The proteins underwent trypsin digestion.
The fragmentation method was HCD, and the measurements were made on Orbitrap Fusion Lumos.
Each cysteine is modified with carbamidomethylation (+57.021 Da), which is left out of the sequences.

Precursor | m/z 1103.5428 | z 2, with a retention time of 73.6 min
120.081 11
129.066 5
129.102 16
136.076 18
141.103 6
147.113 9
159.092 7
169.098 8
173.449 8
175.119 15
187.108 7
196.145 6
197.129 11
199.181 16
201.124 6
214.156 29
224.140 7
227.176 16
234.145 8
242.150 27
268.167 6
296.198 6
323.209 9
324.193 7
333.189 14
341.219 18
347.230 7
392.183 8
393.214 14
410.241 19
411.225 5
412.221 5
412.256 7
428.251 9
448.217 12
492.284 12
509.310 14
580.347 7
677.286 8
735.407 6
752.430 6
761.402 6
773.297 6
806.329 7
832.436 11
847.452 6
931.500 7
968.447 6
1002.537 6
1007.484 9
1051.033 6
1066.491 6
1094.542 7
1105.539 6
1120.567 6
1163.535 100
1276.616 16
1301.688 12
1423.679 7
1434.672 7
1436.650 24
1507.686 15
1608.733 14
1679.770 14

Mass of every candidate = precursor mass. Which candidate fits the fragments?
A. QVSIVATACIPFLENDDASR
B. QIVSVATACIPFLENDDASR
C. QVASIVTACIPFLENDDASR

Candidate B. The number of matched b and y ions is 13 for A, 15 for B and 11 for C.

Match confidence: 99%
Matched peaks:
175.12 y1
333.19 y3
448.22 y4
677.29 y6
806.33 y7
1066.49 y9
1163.54 y10
1276.62 y11
1436.65 y12
1507.69 y13
1608.73 y14
1679.77 y15
242.15 b2
341.22 b3
428.25 b4
224.14 b2-H2O
323.21 b3-H2O
324.19 b3-NH3
410.24 b4-H2O
411.23 b4-NH3
509.31 b5-H2O
580.35 b6-H2O
752.43 b8-H2O
214.16 a2
1094.54 precursor-H2O 2+
169.10 int. VS-H2O
187.11 int. VS
120.08 Imm-F